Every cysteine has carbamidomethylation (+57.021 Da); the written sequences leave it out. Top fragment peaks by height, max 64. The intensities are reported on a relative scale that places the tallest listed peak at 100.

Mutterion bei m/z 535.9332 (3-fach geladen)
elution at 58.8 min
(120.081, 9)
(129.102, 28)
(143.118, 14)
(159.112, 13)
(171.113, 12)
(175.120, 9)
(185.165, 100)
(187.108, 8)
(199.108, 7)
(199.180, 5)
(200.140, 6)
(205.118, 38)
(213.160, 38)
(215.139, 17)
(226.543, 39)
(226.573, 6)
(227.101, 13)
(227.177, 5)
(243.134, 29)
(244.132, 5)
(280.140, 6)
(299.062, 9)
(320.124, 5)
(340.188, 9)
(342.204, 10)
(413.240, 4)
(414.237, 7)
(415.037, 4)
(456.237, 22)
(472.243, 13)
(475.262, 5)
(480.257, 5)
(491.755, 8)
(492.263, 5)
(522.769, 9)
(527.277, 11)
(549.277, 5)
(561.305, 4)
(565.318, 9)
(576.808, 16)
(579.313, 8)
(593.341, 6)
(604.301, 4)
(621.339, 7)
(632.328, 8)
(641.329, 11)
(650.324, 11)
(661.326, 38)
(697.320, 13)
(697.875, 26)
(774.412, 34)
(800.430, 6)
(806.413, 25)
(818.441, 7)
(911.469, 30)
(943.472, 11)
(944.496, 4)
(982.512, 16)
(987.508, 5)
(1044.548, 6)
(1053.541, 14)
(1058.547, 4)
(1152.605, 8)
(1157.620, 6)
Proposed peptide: VLFDGMHGVTGPYGR
Match confidence: 99%
Modified residues: none | Molecular formula: C72H108N20O20S | Theoretical neutral mass: 1604.7769 Da | Precursor error: +0.5 ppm | Matched intensity: 28% | Bond coverage: 8 of 14 | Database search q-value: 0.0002 | Protein match: phosphoglucomutase (alpha-D-glucose-1,6-bisphosphate-dependent) (FOMPIDRAFT_1022996, S8EFE5) | Measured neutral mass: 1604.778 Da | Residues whose order the peaks leave open: V1-L2, F3-D4, G5-M6, G8-V9, P12-G14
Annotated peaks: 185.165 a(2); 213.160 b(2); 806.413 y(8); 472.243 y(9)++; 697.320 y(13)++; 650.324 y(6); 943.472 y(9); 175.120 y(1); 120.081 immonium F; 492.263 y(4); 320.124 internal-FDG; 475.262 b(4); 549.277 y(5)
Another precursor seems to contribute: VAKDFKEPEILESV [z=3] - 171.113 b(2); 205.118 y(2); 414.237 b(4); 561.305 b(5); 818.441 b(7); 1157.620 b(10)

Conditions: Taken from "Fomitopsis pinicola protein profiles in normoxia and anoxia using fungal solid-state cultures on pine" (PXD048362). Sampled organism(s): Fomitopsis pinicola. The sample was digested using trypsin. The instrument was Orbitrap Exploris 480.